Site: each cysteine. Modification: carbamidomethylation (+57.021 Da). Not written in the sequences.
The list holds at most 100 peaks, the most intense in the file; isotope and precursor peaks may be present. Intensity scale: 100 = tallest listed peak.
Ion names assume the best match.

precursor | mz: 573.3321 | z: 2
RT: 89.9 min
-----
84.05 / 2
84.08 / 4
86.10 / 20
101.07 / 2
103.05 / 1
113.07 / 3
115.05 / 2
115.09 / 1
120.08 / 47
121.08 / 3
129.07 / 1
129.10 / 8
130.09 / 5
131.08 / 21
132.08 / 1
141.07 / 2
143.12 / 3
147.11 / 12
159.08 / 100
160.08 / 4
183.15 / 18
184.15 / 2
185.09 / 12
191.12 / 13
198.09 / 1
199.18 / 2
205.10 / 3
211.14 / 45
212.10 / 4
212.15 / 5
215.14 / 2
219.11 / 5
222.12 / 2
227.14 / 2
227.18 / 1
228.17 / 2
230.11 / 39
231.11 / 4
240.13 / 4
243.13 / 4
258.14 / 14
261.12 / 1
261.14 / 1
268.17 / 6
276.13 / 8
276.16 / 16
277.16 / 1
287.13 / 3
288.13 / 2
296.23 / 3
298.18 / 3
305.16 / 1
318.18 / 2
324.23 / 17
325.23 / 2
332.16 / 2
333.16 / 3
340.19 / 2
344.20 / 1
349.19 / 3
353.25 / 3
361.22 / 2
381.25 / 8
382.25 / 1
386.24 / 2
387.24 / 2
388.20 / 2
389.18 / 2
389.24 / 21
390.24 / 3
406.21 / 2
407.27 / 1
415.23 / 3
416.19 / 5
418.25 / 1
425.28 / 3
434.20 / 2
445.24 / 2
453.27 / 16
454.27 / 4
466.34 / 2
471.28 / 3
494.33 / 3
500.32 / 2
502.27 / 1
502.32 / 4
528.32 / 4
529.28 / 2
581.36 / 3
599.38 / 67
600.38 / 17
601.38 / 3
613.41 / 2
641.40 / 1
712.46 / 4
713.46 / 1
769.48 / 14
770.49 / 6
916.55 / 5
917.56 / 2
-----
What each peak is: 147.11 y1 | 276.16 y2 | 389.24 y3 | 502.32 y4 | 599.38 y5 | 712.46 y6 | 769.48 y7 | 916.55 y8 | 159.08 b2 | 230.11 b3 | 434.20 b5 | 129.10 y1-H2O | 130.09 y1-NH3 | 258.14 y2-H2O | 581.36 y5-H2O | 141.07 b2-H2O | 212.10 b3-H2O | 416.19 b5-H2O | 529.28 b6-H2O | 131.08 a2 | 406.21 a5 | 101.07 internal GA-CO | 129.07 internal GA | 183.15 internal IP-CO | 191.12 internal AF-CO | 199.18 internal LI-CO | 205.10 internal FG | 211.14 internal IP | 215.14 internal IE-CO | 219.11 internal AF | 227.18 internal LI | 243.13 internal IE | 268.17 internal GIP | 276.13 internal GAF | 318.18 internal FGI | 324.23 internal IPL | 333.16 internal GAFG | 381.25 internal GIPL | 415.23 internal FGIP | 453.27 internal PLIE | 84.05 immonium E-H2O | 84.08 immonium K-NH3 | 86.10 immonium L/I | 120.08 immonium F | 121.08 immonium F isotope | 132.08 a2 isotope | 160.08 b2 isotope | 184.15 internal IP-CO isotope | 212.15 internal IP isotope | 231.11 b3 isotope | 277.16 y2 isotope | 325.23 internal IPL isotope | 382.25 internal GIPL isotope | 390.24 y3 isotope | 454.27 internal PLIE isotope | 600.38 y5 isotope | 601.38 y5 2nd isotope | 713.46 y6 isotope | 770.49 y7 isotope | 917.56 y8 isotope
Rank 1: TGAFGIPLIEK
Confidence: 99%
Alternative assignments: n/a
Mods: none | Molecular formula: C54H88N12O15 | Calculated monoisotopic mass: 1144.6492 Da | Precursor error: +0.4 ppm | Explained intensity: 87% | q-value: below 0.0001 | From protein: DEAD-box ATP-dependent RNA helicase CshA (cshA, Q99SH6) | Taxon: Staphylococcus aureus | Residues whose order the peaks leave open: T1-G2

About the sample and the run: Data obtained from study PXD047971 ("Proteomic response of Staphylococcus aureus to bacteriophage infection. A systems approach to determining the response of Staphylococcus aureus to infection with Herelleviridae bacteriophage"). The sample under study is from Staphylococcus aureus. Cells were lysed with lysostaphin and deoxycholate, reduced with TCEP, alkylated with chloroacetamide, precipitated with chloroform-methanol, digested with trypsin and desalted on C18. Analysis was by nanoLC reversed-phase C18 on a Q Exactive HF-X with nano-ESI. Sample conditions: strain: SA191REV (sequence type 239); material: cells; medium: LB. The proteins underwent trypsin digestion.